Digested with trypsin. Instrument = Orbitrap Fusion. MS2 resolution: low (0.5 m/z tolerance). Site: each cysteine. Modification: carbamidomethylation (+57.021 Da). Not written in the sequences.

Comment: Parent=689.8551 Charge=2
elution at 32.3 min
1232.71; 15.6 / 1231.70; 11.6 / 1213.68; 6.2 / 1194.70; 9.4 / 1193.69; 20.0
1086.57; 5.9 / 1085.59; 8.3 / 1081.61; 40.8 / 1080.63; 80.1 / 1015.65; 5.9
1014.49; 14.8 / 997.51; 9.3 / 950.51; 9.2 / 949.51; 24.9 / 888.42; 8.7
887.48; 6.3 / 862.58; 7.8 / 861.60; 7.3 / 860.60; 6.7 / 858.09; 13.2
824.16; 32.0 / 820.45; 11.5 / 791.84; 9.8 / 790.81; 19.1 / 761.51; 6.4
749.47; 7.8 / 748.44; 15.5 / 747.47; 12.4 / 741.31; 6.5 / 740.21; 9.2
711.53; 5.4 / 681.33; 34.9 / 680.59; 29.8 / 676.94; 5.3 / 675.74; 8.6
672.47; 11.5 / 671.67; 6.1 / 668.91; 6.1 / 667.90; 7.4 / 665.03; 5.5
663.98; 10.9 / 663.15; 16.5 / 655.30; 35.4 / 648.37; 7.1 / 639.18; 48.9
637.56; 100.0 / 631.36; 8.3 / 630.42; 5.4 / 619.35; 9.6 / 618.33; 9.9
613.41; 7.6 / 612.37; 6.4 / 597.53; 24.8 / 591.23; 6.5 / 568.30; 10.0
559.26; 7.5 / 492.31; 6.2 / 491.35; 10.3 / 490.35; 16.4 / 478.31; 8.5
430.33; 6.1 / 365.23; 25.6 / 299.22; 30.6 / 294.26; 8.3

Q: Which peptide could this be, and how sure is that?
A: NAIMEDNLLAFK 0.99

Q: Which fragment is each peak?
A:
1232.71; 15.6 b11 / 1231.70; 11.6 ? / 1213.68; 6.2 ? / 1194.70; 9.4 y10 isotope / 1193.69; 20.0 y10
1086.57; 5.9 b10 isotope / 1085.59; 8.3 b10 / 1081.61; 40.8 y9 isotope / 1080.63; 80.1 y9 / 1015.65; 5.9 b9 isotope
1014.49; 14.8 b9 / 997.51; 9.3 b9-NH3 / 950.51; 9.2 y8 isotope / 949.51; 24.9 y8 / 888.42; 8.7 ?
887.48; 6.3 ? / 862.58; 7.8 ? / 861.60; 7.3 ? / 860.60; 6.7 ? / 858.09; 13.2 ?
824.16; 32.0 ? / 820.45; 11.5 y7 / 791.84; 9.8 ? / 790.81; 19.1 ? / 761.51; 6.4 ?
749.47; 7.8 ? / 748.44; 15.5 ? / 747.47; 12.4 ? / 741.31; 6.5 ? / 740.21; 9.2 ?
711.53; 5.4 ? / 681.33; 34.9 p-H2O++ / 680.59; 29.8 ? / 676.94; 5.3 ? / 675.74; 8.6 ?
672.47; 11.5 ? / 671.67; 6.1 ? / 668.91; 6.1 ? / 667.90; 7.4 ? / 665.03; 5.5 ?
663.98; 10.9 ? / 663.15; 16.5 ? / 655.30; 35.4 ? / 648.37; 7.1 ? / 639.18; 48.9 ?
637.56; 100.0 ? / 631.36; 8.3 ? / 630.42; 5.4 ? / 619.35; 9.6 ? / 618.33; 9.9 ?
613.41; 7.6 ? / 612.37; 6.4 ? / 597.53; 24.8 y10++ / 591.23; 6.5 ? / 568.30; 10.0 ?
559.26; 7.5 b5 / 492.31; 6.2 ? / 491.35; 10.3 ? / 490.35; 16.4 ? / 478.31; 8.5 y4
430.33; 6.1 b4 / 365.23; 25.6 y3 / 299.22; 30.6 b3 / 294.26; 8.3 y2

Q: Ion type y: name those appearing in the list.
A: y2, y3, y4, y7, y8, y9 and y10.

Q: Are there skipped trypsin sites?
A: None were missed.

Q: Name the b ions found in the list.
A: b3, b4, b5, b9, b10 and b11.